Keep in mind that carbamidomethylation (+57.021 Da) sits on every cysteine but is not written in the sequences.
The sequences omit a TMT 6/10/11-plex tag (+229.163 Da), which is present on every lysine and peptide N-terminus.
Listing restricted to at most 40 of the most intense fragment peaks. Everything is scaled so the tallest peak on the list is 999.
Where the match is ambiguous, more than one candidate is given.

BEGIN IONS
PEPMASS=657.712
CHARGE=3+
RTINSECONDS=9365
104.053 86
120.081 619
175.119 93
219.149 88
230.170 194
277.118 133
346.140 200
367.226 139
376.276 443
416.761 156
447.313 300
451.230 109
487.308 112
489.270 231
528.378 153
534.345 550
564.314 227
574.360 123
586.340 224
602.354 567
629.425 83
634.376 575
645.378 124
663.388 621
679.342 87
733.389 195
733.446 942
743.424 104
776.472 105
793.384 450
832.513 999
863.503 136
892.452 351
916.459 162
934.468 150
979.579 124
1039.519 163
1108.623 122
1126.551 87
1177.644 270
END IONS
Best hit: GSIFVVFESIESAK, 99%
Molecular formula: C86[13C]8H149N17[15N]2O26
Calculated mass: 1970.1130 Da
Cleavages seen: 11 of 13
From protein: Small RNA binding exonuclease protection factor La (SSB, A0ABI7ZJN1)
Location: 152-165
Organism: Felis catus
Neutral mass: 1970.114 Da
Fragment annotation:
120.081	imm(F)
230.170	intact tag
277.118	int(FE)
376.276	y1
447.313	y2
487.308	b3
534.345	y3
634.376	b4
645.378	y4-H2O
663.388	y4
733.446	b5
776.472	y5
832.513	b6
863.503	y6
979.579	b7
1108.623	b8
1177.644	b9-H2O

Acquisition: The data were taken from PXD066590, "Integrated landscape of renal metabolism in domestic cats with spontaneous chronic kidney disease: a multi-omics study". The biological source of the sample is Felis catus. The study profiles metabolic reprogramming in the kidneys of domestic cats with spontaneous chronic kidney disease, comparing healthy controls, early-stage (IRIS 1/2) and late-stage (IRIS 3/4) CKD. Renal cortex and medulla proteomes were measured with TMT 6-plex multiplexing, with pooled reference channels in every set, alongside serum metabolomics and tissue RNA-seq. Sample details: material: kidney medulla. The proteins had been digested by trypsin. Measured on Orbitrap Fusion Lumos.